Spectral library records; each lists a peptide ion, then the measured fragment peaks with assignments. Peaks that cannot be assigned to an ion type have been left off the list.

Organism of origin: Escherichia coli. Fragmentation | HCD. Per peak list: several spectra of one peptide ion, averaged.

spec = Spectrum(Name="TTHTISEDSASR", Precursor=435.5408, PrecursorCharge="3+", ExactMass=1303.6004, mz=[751.323,664.292,646.280,623.316,535.249,441.210,423.199,420.221,340.163,333.189,262.152,245.125,175.120,158.093,110.072,102.056], rel_int=[13,17,18,19,68,29,29,100,20,49,56,14,61,18,27,26], ann=["y7","y6","y6-H2O","b6-H2O","y5","b4","b4-H2O","y4","b3","y3","y2","y2-NH3","y1","y1-NH3","immonium H","immonium E"])
Confidence: near certain